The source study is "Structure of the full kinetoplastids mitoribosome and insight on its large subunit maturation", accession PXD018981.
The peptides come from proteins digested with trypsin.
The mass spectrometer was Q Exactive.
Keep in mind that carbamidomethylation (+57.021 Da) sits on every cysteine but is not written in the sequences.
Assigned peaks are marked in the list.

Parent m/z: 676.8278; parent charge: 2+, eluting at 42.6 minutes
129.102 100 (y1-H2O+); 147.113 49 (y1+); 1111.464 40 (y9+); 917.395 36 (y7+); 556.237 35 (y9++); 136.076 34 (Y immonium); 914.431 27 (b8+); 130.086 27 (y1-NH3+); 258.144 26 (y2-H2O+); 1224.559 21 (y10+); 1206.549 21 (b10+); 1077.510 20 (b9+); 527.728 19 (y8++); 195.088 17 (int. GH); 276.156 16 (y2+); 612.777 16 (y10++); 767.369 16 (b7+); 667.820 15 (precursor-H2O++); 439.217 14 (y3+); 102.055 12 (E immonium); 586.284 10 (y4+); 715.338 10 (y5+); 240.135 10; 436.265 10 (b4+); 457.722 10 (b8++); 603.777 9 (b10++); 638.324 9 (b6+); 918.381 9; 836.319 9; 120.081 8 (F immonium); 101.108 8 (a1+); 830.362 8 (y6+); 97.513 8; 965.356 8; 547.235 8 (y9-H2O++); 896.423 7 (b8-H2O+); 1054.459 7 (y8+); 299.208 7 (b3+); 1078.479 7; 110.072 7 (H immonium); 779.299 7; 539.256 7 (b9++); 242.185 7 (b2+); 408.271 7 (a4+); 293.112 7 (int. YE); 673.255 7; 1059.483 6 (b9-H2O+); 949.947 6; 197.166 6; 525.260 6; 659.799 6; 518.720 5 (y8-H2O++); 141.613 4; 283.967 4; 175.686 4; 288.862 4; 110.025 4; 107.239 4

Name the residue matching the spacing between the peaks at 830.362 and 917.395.
Gap: 87.033 | Match: serine (S) | Residue mass: 87.032

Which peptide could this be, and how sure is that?
KLGHSDEFYEK
P(correct): 0.99

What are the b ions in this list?
b2, b3, b4, b6, b7, b8, b9 and b10.

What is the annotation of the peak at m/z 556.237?
m/z 556.237, ion y9++, the last 9 residues (GHSDEFYEK), charge 2+.

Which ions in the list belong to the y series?
y1, y2, y3, y4, y5, y6, y7, y8, y9 and y10.

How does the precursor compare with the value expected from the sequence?
Against the calculated m/z of 676.8277, the error is +0.2 ppm.